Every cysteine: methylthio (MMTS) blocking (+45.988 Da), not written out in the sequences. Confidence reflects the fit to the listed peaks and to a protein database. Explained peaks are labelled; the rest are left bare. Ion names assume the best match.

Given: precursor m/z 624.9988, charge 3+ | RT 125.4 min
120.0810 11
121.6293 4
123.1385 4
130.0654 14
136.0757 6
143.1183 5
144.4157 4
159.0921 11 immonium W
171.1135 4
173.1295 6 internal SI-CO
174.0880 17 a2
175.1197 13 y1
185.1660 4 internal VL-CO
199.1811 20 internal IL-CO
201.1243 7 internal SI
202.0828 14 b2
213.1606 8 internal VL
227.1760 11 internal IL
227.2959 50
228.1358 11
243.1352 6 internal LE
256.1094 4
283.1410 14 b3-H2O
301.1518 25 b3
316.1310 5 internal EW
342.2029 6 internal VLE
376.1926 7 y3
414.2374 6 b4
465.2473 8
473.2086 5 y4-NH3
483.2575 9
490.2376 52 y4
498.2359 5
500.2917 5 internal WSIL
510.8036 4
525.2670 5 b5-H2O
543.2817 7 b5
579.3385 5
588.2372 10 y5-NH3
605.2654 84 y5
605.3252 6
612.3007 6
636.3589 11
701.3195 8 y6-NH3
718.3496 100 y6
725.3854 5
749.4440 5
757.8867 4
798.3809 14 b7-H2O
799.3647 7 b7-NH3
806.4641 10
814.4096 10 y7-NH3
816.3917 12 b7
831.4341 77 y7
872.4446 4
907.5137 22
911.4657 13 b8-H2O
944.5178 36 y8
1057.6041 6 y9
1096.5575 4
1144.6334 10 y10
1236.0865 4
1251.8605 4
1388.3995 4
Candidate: NSVLEWSILLIDNSNR, probability 99%
Modifications: none; Molecular formula: C82H133N23O27; Calculated monoisotopic mass: 1871.9741 Da; Error: +0.2 ppm; Explained intensity: 73%; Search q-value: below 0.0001

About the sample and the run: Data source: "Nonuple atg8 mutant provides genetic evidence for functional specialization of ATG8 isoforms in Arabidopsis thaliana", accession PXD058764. The sample was taken from Arabidopsis thaliana. Sample conditions: strain: Col-0; material: seedlings, 7-day-old; extract: streptavidin pull-down of biotinylated proteins, on-bead trypsin digest. Digestion protease: trypsin. Peptides were fragmented with HCD and the spectra were recorded on Orbitrap Exploris 480.